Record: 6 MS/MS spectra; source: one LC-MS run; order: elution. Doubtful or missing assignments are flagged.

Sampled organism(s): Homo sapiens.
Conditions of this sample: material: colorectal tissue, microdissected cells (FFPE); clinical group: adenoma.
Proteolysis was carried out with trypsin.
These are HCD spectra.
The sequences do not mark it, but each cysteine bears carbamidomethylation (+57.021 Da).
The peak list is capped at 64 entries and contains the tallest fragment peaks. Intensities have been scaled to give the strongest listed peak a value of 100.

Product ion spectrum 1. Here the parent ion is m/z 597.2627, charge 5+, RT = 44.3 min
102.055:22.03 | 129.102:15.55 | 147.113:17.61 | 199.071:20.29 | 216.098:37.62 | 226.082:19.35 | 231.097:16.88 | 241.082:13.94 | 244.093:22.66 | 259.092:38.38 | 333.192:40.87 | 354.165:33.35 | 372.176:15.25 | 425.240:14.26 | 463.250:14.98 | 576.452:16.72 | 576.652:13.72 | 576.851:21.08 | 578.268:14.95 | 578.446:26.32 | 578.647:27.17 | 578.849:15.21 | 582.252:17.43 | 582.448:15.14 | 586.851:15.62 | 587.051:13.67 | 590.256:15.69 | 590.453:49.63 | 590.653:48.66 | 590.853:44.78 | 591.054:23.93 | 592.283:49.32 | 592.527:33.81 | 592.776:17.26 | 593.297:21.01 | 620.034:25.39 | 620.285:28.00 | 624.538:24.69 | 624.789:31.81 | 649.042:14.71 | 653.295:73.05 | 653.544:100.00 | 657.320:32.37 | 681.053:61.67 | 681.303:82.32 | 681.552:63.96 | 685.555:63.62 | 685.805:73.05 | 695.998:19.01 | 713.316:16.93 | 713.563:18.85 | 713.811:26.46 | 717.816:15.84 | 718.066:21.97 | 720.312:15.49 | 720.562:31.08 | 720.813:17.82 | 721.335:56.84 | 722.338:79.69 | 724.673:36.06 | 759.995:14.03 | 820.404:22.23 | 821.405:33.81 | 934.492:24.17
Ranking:
#1 NEEDEGHSN(deam)SSPRHSEAATAQREEWK (prob. 35%)
#2 NEEDEGHSNSSPRHSEAATAQ(deam)REEWK (prob. 20%)
Fragment assignments for the first candidate:
y1	147.113
y2	333.192
y17³⁺	657.320
y19³⁺	724.673
b2	244.093
y1-H2O	129.102
b2-H2O	226.082
a2	216.098
imm. E	102.055

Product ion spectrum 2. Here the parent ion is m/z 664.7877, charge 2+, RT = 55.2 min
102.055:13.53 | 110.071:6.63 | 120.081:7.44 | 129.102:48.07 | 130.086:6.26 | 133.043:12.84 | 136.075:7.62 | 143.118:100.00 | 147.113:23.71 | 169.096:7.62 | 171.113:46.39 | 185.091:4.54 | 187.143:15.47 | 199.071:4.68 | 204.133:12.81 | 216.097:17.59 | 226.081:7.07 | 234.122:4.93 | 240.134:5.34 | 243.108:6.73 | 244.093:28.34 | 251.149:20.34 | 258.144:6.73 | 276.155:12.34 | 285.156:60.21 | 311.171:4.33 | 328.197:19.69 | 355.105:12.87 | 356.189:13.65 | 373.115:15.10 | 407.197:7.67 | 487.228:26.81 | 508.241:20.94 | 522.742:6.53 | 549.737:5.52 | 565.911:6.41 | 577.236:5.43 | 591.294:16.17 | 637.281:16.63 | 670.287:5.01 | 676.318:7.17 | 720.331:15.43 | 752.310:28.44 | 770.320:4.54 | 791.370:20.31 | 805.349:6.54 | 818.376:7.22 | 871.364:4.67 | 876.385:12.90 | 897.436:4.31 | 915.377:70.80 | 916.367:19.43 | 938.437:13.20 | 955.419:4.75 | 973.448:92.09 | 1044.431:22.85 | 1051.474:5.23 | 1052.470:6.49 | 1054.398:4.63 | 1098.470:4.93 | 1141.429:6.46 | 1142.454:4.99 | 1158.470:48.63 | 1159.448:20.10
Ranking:
#1 AVNEYDETMEK (prob. 99%)
Monoisotopic mass: 1327.5602 Da
Bond coverage: 9 of 10
Fragment assignments:
y1	147.113
y2	276.155
y3	407.197
y4	508.241
y5	637.281
y6	752.310
y7	915.377
y8	1044.431
y9	1158.470
b2	171.113
b3	285.156
y1-H2O	129.102
y1-NH3	130.086
y2-H2O	258.144
y9-NH3	1141.429
a2	143.118
int. NE-CO	216.097
int. NE-H2O	226.081
int. NE	244.093
imm. E	102.055
imm. Y	136.075

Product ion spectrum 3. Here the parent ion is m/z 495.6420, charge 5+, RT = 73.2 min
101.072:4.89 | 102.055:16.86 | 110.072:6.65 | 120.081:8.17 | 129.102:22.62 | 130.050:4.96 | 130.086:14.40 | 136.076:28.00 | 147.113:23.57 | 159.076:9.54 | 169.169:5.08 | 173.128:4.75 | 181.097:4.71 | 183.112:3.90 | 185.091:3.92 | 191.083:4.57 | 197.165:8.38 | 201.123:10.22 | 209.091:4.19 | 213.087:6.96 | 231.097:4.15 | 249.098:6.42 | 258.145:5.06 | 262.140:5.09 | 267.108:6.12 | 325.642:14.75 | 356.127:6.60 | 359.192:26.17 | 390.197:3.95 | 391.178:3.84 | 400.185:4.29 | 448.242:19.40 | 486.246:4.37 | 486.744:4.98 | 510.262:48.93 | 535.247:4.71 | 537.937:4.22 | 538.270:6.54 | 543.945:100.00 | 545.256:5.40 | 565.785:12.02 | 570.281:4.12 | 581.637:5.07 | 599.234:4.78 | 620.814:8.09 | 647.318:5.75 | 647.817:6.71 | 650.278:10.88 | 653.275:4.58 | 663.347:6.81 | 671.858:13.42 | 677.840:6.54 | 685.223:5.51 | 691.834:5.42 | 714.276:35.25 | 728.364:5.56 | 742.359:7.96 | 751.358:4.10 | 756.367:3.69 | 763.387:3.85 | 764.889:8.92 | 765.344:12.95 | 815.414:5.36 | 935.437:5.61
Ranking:
#1 EPM(ox)KDDITGEPLIRRSDDNEK (prob. 90%)
Monoisotopic mass: 2473.1755 Da
Bond coverage: 7 of 20
Fragment assignments:
y1	147.113
y3	390.197
y11²⁺	671.858
y11³⁺	448.242
y13²⁺	764.889
y13³⁺	510.262
y14²⁺	815.414
y14³⁺	543.945
y15³⁺	581.637
b14³⁺	537.937
y1-H2O	129.102
y1-NH3	130.086
y2-H2O	258.145
y11-NH3²⁺	663.347
b2-H2O	209.091
b3-H2O	356.127
b6-H2O	714.276
a1	102.055
int. TG	159.076
b14³⁺ M+1	538.270

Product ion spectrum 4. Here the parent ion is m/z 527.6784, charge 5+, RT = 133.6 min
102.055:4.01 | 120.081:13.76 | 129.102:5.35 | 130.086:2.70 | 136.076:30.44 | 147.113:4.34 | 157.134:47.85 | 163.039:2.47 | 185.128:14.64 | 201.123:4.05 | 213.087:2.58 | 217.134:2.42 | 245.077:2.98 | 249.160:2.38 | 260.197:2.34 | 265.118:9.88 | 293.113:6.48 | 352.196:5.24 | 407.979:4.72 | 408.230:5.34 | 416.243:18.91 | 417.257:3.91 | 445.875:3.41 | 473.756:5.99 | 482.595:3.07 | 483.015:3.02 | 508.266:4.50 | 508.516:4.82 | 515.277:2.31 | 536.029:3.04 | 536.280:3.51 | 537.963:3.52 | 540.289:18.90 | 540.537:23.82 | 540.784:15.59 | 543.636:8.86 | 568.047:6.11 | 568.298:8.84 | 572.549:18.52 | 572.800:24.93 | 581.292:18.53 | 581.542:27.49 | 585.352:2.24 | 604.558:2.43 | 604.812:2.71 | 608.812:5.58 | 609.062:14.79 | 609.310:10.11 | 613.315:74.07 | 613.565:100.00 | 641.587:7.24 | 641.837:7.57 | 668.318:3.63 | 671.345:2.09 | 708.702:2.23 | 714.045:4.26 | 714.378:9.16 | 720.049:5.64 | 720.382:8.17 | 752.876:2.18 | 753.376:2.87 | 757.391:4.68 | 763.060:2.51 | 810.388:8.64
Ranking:
#1 ALYETELADARRALDDTARERAK (prob. 90%)
Monoisotopic mass: 2633.3521 Da
Bond coverage: 7 of 22
Fragment assignments:
y1	147.113
y7²⁺	416.243
y8²⁺	473.756
y14³⁺	543.636
y19³⁺	720.049
y20³⁺	763.060
b2	185.128
y1-H2O	129.102
y1-NH3	130.086
y2-NH3	201.123
a2	157.134
imm. E	102.055
imm. Y	136.076
y19³⁺ M+1	720.382

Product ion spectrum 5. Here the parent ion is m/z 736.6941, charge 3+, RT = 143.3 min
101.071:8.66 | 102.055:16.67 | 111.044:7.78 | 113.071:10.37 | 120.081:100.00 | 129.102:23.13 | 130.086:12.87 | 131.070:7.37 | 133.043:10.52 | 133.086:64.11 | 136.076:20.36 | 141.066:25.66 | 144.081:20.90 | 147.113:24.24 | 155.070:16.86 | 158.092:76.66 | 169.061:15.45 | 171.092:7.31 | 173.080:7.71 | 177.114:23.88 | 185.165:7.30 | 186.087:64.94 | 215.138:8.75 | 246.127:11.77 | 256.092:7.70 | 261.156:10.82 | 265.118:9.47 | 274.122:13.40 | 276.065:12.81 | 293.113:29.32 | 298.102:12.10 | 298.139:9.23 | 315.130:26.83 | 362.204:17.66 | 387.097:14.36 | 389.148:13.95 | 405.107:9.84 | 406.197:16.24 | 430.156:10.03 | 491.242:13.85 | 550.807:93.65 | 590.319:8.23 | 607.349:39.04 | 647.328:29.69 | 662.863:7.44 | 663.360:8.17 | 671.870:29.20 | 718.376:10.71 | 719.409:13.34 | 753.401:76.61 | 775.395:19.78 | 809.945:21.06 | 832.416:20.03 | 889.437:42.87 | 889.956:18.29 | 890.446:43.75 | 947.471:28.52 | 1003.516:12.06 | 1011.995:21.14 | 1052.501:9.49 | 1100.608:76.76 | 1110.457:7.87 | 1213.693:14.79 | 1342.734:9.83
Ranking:
#1 NAEDCLYELPENIRVSSAK (prob. 99%)
Monoisotopic mass: 2207.0528 Da
Bond coverage: 9 of 18
Fragment assignments:
y1	147.113
y10	1100.608
y10²⁺	550.807
y11	1213.693
y11²⁺	607.349
y12	1342.734
y12²⁺	671.870
y13²⁺	753.401
y14²⁺	809.945
y15²⁺	889.956
y16²⁺	947.471
y17²⁺	1011.995
b2	186.087
b3	315.130
b4	430.156
y1-H2O	129.102
y1-NH3	130.086
y12-H2O²⁺	662.863
y12-NH3²⁺	663.360
b2-NH3	169.061
b3-NH3	298.102
a2	158.092
int. CL-CO	246.127
int. YE-CO	265.118
int. CL	274.122
int. DC	276.065
int. YE	293.113
int. EDC-H2O	387.097
int. DCL	389.148
int. EDC	405.107
int. LYE	406.197
imm. E	102.055
imm. C(cam)	133.043
imm. Y	136.076

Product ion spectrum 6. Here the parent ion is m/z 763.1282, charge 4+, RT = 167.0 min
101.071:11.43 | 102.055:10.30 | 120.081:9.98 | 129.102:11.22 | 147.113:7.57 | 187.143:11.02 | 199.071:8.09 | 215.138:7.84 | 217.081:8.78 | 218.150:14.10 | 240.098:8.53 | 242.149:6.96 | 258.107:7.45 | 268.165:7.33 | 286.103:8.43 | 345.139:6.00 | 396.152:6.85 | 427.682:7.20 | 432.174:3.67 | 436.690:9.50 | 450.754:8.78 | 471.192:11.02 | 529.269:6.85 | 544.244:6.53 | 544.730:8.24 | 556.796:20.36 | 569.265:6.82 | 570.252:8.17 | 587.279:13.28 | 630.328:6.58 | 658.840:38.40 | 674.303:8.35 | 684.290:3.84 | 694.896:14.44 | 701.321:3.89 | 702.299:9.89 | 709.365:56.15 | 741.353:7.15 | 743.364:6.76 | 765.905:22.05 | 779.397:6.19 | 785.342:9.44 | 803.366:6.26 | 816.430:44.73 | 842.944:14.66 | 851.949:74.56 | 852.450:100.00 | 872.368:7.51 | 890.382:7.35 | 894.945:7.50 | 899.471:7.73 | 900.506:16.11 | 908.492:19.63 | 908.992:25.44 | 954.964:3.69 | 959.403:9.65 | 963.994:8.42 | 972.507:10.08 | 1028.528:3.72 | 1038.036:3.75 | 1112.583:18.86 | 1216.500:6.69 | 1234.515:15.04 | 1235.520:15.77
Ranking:
#1 QGTSGGVDTSSEQIATLTGFPDFREHIAK (prob. 99%)
Monoisotopic mass: 3048.4789 Da
Bond coverage: 14 of 28
Fragment assignments:
y1	147.113
y2	218.150
y7	900.506
y7²⁺	450.754
y9	1112.583
y9²⁺	556.796
y10²⁺	630.328
y11²⁺	658.840
y12²⁺	709.365
y13²⁺	765.905
y14²⁺	816.430
y15²⁺	851.949
y16²⁺	908.492
b7	587.279
b8	702.299
b10	890.382
b13	1234.515
y1-H2O	129.102
y15-H2O²⁺	842.944
y17-NH3²⁺	963.994
y18-NH3²⁺	1028.528
b7-H2O	569.265
b7-NH3	570.252
b8-H2O	684.290
b9-H2O	785.342
b10-H2O	872.368
b11-H2O	959.403
b13-H2O	1216.500
a1	101.071
int. TL-CO	187.143
int. DT-H2O	199.071
int. TL	215.138
int. DT	217.081
int. EQ-H2O	240.098
int. QI	242.149
int. EQ	258.107
int. SEQ	345.139
int. SSEQ	432.174
imm. E	102.055
imm. F	120.081
y15²⁺ M+1	852.450
y16²⁺ M+1	908.992
b13 M+1	1235.520